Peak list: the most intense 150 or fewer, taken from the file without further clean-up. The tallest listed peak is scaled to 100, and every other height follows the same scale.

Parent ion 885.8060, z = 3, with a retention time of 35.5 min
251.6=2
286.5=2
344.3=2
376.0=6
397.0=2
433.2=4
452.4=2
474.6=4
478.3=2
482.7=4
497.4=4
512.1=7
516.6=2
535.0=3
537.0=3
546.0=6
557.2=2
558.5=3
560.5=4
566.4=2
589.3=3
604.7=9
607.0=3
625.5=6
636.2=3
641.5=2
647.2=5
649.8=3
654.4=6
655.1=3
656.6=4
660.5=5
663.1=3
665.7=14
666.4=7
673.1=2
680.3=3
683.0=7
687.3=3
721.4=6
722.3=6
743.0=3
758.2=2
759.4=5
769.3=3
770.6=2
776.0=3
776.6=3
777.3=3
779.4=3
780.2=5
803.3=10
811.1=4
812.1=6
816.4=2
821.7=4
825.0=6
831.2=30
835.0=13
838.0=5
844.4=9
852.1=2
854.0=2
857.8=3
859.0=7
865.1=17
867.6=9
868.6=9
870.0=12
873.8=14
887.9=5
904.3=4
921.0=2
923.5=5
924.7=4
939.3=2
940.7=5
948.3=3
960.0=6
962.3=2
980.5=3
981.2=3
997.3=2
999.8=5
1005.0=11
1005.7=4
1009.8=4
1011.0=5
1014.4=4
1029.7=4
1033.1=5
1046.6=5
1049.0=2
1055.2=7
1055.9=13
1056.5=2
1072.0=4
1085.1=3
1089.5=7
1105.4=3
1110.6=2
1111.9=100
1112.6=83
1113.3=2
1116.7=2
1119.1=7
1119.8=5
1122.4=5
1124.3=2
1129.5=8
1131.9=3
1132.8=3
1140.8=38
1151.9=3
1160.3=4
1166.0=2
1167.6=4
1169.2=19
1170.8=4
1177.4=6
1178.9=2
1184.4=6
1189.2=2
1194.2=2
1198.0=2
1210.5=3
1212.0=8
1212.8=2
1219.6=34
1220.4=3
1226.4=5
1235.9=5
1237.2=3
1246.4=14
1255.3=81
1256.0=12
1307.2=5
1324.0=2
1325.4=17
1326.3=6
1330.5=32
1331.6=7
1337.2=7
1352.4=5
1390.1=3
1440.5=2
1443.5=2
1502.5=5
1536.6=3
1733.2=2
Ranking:
1. SKYVGSVNLTYIPLSEKETIGGTAQ: 0.99
Modified residues: none; Chemical formula: C118H191N29O40; Theoretical neutral mass: 2654.3803 Da; Precursor mass error: +6.0 ppm; Share of listed intensity explained: 40%; Bond coverage: 13 of 24; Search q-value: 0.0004; Source protein: Citrate synthase (C8U37_101224, A0A2T5IRC6); Precursor neutral mass: 2654.396 Da; Order not shown by the fragments: S1-G5, S6-N8, T10-Y11, P13-E16, K17-E18
Assignments:
376.0: y4
546.0: y6
647.2: y7
904.3: y9
1330.5: y13
665.7: y13^2
1443.5: y14
535.0: b5
835.0: b8
948.3: b9
1325.4: b12
1005.0: b18^2
1055.9: b19^2
1111.9: b20^2
1140.8: b21^2
1169.2: b22^2
1219.6: b23^2
1255.3: b24^2
867.6: b16-H2O^2
1246.4: b24-NH3^2 or b24-H2O^2
1326.3: b12 iso1
1331.6: y13 iso1

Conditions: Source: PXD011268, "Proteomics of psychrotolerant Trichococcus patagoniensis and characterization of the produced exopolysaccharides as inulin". Origin (species): Trichococcus patagoniensis. The sample: strain: DSM 18806T; material: cells; treatment: growth at 0 °C; extract: French press lysate, in-gel tryptic digest; fraction: gel slice c. Proteolysis: trypsin. Instrument: LTQ Orbitrap, CID. MS2 resolution: low (0.5 m/z tolerance).